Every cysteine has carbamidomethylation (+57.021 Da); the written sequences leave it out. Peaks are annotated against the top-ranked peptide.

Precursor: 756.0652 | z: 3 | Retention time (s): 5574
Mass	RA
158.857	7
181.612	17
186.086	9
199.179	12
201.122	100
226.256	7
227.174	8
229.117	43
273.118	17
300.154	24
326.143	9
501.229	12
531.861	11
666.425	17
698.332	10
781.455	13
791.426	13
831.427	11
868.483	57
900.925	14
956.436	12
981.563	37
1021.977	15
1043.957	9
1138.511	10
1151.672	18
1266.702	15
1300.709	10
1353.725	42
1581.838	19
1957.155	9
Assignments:
201.12 → a2
868.48 → y8
229.12 → b2
1353.73 → y13
981.56 → y9
300.15 → b3
1581.84 → y15
1151.67 → y11
666.43 → y6
273.12 → internal ANS
1266.70 → y12
781.46 → y7
791.43 → y15++
199.18 → internal LI-CO
501.23 → b5
186.09 → internal AN
227.17 → internal LI
Assignment: DLANSAIDLSDGLISDLGHIVK
Chance of being right: 99%
Modified residues: none | Formula: C98H164N26O35 | Precursor error: -5.1 ppm | Share of listed intensity explained: 75% | Cleavages seen: 11 of 21 | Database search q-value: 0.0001

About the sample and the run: Peptides were produced with trypsin as the protease. Setup: Orbitrap Fusion Lumos, HCD.